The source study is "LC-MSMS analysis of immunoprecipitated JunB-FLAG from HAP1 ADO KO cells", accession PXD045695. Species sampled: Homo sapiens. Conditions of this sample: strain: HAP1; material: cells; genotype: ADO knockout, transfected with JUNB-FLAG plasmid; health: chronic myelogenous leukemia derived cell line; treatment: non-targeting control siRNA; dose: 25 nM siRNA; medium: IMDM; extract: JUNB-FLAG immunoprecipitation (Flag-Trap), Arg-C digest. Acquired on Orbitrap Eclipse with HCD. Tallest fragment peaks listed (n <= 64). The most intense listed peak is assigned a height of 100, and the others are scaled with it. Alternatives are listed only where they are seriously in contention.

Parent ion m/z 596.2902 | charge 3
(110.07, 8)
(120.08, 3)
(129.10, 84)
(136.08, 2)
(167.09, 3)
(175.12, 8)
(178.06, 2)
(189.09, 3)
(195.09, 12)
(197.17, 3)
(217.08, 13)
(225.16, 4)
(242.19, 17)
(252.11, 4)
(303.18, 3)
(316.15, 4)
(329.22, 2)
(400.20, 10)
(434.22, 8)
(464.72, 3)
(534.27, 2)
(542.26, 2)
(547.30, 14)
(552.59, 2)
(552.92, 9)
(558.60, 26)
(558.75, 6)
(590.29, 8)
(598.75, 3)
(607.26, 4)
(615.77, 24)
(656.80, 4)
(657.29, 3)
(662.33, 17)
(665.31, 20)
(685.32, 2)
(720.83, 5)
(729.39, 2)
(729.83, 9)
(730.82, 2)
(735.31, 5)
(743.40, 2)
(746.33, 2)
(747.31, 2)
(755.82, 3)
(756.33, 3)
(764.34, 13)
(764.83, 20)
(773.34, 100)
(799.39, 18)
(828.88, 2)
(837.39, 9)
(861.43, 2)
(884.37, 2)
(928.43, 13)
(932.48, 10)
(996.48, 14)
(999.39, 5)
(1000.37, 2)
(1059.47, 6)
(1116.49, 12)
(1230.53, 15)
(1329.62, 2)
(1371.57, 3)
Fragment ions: 175.12 y1 +R, 303.18 y2 +Q, 434.22 y3 +M, 547.30 y4 +L, 662.33 y5 +D, 799.39 y6 +H, 400.20 y6++, 928.43 y7 +E, 464.72 y7++, 1059.47 y8 +M, 1116.49 y9 +G, 558.75 y9++, 1230.53 y10 +N, 615.77 y10++, 665.31 y11++ +V, 729.83 y12++ +E, 773.34 y13++ +S, 837.39 y14++ +K, 558.60 y14+++, 242.19 b2 +LK, 329.22 b3 +S, 607.26 y10-NH3++, 656.80 y11-NH3++, 720.83 y12-H2O++, 764.34 y13-H2O++, 764.83 y13-NH3++, 828.88 y14-NH3++, 225.16 b2-NH3, 590.29 precursor-H2O+++, 189.09 internal SE-CO, 217.08 internal SE, 316.15 internal SEV, 110.07 H immonium
Candidates, best first:
  LKSEVNGMEHDLMQR (99%)
PTMs: none; Chemical formula: C73H123N23O25S2; Theoretical neutral mass: 1785.8502 Da; Mass error: -0.8 ppm